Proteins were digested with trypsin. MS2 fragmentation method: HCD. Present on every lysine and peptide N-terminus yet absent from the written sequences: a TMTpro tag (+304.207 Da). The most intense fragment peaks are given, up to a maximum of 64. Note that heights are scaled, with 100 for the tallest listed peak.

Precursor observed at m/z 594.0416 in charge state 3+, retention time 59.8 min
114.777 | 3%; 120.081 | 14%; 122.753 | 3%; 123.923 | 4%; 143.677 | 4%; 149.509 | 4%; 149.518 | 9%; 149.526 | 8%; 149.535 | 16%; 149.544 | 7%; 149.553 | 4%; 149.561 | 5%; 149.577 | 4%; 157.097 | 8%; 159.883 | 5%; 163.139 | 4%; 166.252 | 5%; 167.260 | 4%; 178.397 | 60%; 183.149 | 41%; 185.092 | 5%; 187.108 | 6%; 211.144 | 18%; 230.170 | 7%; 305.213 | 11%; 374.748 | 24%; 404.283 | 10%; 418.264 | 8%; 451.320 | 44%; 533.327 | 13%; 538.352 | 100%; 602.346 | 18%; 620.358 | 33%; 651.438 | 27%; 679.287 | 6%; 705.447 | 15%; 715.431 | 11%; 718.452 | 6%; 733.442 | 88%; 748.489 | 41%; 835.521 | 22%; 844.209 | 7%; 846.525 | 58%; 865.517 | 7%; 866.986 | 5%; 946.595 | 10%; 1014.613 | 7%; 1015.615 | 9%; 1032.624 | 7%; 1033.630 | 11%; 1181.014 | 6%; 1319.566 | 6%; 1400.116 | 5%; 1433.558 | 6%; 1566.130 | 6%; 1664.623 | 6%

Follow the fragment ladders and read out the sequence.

The precursor has m/z 594.0416 and charge 3+, which gives a neutral mass of 1779.103 Da.

y series | from C-terminus | start H2O + H+ (19.018):
y1 451.320: +432.302 = K(+304.21)
y2 538.352: +87.032 = S
y3 651.438: +113.086 = L/I
y4 748.489: +97.051 = P
y5 835.521: +87.032 = S
Intact peptide (MH+) less the final y ion: 944.59 = a gap, not read here

b series, read from the N-terminus, beginning at a proton (1.007):
b1 404.283: +403.276 = V with the terminal +304.21
b2 533.327: +129.044 = E
b3 620.358: +87.031 = S
b4 733.442: +113.084 = L/I
b5 846.525: +113.083 = L/I
b 1032.624: +186.099 = tentatively W, or S + V, order unknown

Joining the ladders at b 846.525 and y 835.521: 99.07 = V

VESLLVSPISK is the matched peptide, and its calculated mass is 1779.100 Da. Note that the steps do not separate L from I.

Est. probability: 99%
Peaks accounted for:
m/z 538.35: y2
m/z 733.44: b4
m/z 846.53: b5
m/z 451.32: y1
m/z 748.49: y4
m/z 183.15: internal-PI-CO
m/z 620.36: b3
m/z 651.44: y3
m/z 374.75: y4^2
m/z 835.52: y5
m/z 602.35: b3-H2O
m/z 211.14: internal-PI
m/z 705.45: a4
m/z 533.33: b2
m/z 305.21: tag ion
m/z 715.43: b4-H2O
m/z 404.28: b1
m/z 418.26: y5^2
m/z 157.10: internal-SP-CO
m/z 1014.61: b7-H2O
m/z 1032.62: b7
m/z 187.11: internal-VS
m/z 185.09: internal-SP